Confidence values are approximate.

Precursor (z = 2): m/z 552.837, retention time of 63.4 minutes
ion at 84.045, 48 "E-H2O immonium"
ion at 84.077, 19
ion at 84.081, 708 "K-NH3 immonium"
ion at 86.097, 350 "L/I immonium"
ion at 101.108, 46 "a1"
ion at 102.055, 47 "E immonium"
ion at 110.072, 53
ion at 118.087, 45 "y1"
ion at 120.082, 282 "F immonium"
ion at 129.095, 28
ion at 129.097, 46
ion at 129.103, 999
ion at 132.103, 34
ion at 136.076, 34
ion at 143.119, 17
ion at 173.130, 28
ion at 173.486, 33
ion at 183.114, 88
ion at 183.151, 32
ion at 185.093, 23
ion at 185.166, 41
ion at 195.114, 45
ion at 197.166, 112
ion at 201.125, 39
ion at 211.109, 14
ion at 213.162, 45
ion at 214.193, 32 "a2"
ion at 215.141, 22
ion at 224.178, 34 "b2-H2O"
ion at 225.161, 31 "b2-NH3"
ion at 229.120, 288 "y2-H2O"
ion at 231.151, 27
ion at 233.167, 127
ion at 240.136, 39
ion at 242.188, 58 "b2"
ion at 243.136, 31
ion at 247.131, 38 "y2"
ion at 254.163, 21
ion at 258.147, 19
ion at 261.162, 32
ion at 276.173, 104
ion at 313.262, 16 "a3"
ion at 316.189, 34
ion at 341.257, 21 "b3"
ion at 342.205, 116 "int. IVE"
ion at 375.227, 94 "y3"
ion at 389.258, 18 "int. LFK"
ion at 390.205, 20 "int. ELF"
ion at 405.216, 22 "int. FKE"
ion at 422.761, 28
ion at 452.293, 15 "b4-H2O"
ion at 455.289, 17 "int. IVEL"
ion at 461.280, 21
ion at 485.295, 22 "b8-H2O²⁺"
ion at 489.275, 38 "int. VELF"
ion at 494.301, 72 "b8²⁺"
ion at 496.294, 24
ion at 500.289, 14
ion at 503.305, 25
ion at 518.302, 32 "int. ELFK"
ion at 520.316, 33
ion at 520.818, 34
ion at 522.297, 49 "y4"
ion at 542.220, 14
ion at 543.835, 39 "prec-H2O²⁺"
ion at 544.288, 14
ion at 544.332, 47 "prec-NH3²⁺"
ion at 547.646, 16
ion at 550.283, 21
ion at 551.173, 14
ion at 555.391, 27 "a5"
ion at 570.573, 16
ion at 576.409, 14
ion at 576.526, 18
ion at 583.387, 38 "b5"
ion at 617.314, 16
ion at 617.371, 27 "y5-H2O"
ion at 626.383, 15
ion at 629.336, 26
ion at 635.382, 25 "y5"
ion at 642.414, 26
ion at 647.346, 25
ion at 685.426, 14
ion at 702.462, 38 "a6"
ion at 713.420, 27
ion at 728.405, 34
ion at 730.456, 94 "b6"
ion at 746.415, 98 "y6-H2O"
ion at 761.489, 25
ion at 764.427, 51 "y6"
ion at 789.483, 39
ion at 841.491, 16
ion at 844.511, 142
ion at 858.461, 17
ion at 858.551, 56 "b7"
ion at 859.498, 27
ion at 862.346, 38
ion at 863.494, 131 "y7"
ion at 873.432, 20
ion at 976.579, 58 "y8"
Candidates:
1. KIVELFKEV, 99%
Chemical formula: C53H89N11O14; Monoisotopic mass: 1103.6590 Da; Cleavages seen: 8 of 8; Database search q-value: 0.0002; Source protein: Probable E3 ubiquitin-protein ligase HERC4 (HERC4, Q5GLZ8); Neutral mass: 1103.659 Da; Stretches of unproven order: none
Likely also present: FLPRKFPSL [z=2] - y1 132.103, b2 261.162, y3 316.189, b5 642.414, b6 789.483, y7 844.511

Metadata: The analysed material came from Homo sapiens. The peptides went into the measurement without being digested by a protease. Precursors were fragmented using HCD; instrument: Orbitrap Fusion.